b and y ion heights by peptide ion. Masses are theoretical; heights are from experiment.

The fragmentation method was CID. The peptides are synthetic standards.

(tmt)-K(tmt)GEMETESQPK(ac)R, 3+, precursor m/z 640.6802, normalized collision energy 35
221.642 [1] = y3^2
285.672 [7] = y4^2
294.218 [4] = b1^2
322.728 [4] = b2^2
329.188 [2] = y5^2
345.224 [7] = y2
387.250 [65] = b3^2
393.709 [2] = y6^2
442.277 [35] = y3
444.233 [2] = y7^2
452.770 [33] = b4^2
508.754 [10] = y8^2
517.291 [70] = b5^2
567.815 [53] = b6^2
570.336 [17] = y4
574.274 [13] = y9^2
587.428 [21] = b1
632.336 [78] = b7^2
644.450 [1] = b2
657.368 [48] = y5
667.306 [21] = y11^2
675.852 [31] = b8^2
739.882 [100] = b9^2
773.492 [9] = b3
786.410 [20] = y6
788.408 [14] = b10^2
873.461 [50] = b11^2
887.458 [38] = y7
904.533 [7] = b4
1016.501 [13] = y8
1033.575 [6] = b5
1134.623 [3] = b6
1147.541 [14] = y9
1263.666 [2] = b7
1276.584 [1] = y10
1333.605 [5] = y11
1350.698 [1] = b8
1478.756 [4] = b9

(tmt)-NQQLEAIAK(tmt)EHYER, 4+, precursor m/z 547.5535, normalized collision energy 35
175.119 [3] = y1
245.114 [7] = y5^3
302.646 [2] = y4^2
304.162 [1] = y2
344.213 [6] = b1
364.200 [2] = y6^3
367.167 [1] = y5^2
387.879 [12] = y7^3
425.573 [7] = y8^3
449.252 [18] = y9^3
467.225 [7] = y3
472.272 [13] = b2
492.267 [17] = y10^3
529.961 [15] = y11^3
572.647 [4] = y12^3
574.330 [4] = b11^3
581.314 [41] = y7^2
600.330 [37] = b3
604.284 [7] = y4
615.334 [1] = y13^3
628.684 [3] = b12^3
637.856 [39] = y8^2
671.698 [15] = b13^3
673.375 [84] = y9^2
713.414 [11] = b4
727.940 [3] = b9^2
733.326 [7] = y5
737.896 [100] = y10^2
792.461 [3] = b10^2
794.438 [30] = y11^2
842.457 [5] = b5
858.468 [1] = y12^2
913.494 [7] = b6

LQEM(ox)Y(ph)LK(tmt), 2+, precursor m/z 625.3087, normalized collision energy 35
242.150 [22] = b2
371.193 [16] = b3
376.276 [100] = y1
440.216 [10] = y4^2
489.360 [52] = y2
504.737 [61] = y5^2
518.228 [12] = b4
568.767 [15] = y6^2
732.389 [41] = y3
761.258 [21] = b5
874.342 [23] = b6
879.425 [45] = y4
1008.467 [8] = y5

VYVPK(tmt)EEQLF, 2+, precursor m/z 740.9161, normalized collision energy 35
263.139 [11] = b2
279.170 [2] = y2
362.207 [7] = b3
407.229 [1] = y3
459.260 [1] = b4
473.284 [4] = b6^2
511.790 [1] = y6^2
536.271 [5] = y4
537.805 [2] = b7^2
560.316 [100] = y7^2
601.835 [13] = b8^2
609.850 [48] = y8^2
658.377 [70] = b9^2
665.314 [2] = y5
691.382 [6] = y9^2
816.518 [4] = b5
945.561 [4] = b6
1022.572 [2] = y6
1074.603 [5] = b7
1119.625 [50] = y7
1202.662 [4] = b8
1218.693 [3] = y8

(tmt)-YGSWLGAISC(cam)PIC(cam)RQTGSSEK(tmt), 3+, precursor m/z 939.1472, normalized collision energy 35
376.276 [34] = y1
393.234 [14] = b1
419.229 [4] = y6^2
450.255 [9] = b2
505.318 [7] = y2
537.287 [21] = b3
561.309 [7] = y8^2
592.350 [12] = y3
641.325 [7] = y9^2
679.382 [27] = y4
697.867 [5] = y10^2
723.366 [45] = b4
736.404 [29] = y5
746.393 [50] = y11^2
826.408 [25] = y12^2
836.450 [39] = b5
837.452 [73] = y6
869.924 [48] = y13^2
893.472 [36] = b6
925.966 [18] = b14^2
926.466 [23] = y14^2
961.985 [14] = y15^2
964.509 [41] = b7
965.510 [38] = y7
989.995 [7] = b15^2
990.496 [100] = y16^2
1040.519 [9] = b16^2
1047.038 [64] = y17^2
1069.030 [7] = b17^2
1077.593 [30] = b8
1112.546 [4] = b18^2
1121.611 [9] = y8
1140.077 [34] = y18^2
1156.062 [7] = b19^2
1164.625 [21] = b9
1183.593 [23] = y19^2
1212.104 [75] = y20^2
1220.583 [20] = b20^2
1281.642 [7] = y9
1324.656 [14] = b10
1491.779 [9] = y11
1534.793 [7] = b12
1651.809 [4] = y12
1694.823 [2] = b13
1738.841 [4] = y13

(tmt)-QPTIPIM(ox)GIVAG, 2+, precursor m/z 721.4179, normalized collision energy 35
358.229 [8] = b1
556.329 [8] = b3
563.286 [8] = y6
669.413 [100] = b4
676.370 [8] = y7
773.423 [74] = y8
879.550 [8] = b6
886.507 [3] = y9
1026.586 [3] = b7
1083.607 [3] = b8
1084.607 [8] = y11
1196.691 [8] = b9

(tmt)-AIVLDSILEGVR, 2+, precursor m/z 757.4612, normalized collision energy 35
274.187 [4] = y2
301.207 [21] = b1
331.209 [20] = y3
414.291 [26] = b2
460.251 [2] = y4
501.285 [1] = y9^2
513.360 [31] = b3
573.336 [5] = y5
607.361 [2] = y11^2
626.444 [17] = b4
686.420 [5] = y6
741.471 [79] = b5
773.452 [100] = y7
828.503 [15] = b6
888.479 [19] = y8
941.587 [16] = b7
1001.563 [36] = y9
1054.671 [16] = b8
1100.631 [46] = y10
1183.714 [22] = b9
1213.715 [31] = y11
1240.735 [12] = b10
1339.803 [6] = b11

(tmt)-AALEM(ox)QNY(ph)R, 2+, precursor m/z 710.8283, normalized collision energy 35
301.207 [30] = b1
330.629 [1] = y4^2
372.244 [40] = b2
418.149 [7] = y2
468.668 [2] = y6^2
485.328 [45] = b3
532.192 [11] = y3
614.371 [100] = b4
660.250 [1] = y4
761.406 [15] = b5
807.286 [39] = y5
889.465 [13] = b6
936.328 [11] = y6
1003.508 [10] = b7
1049.412 [21] = y7
1120.449 [28] = y8
1246.538 [9] = b8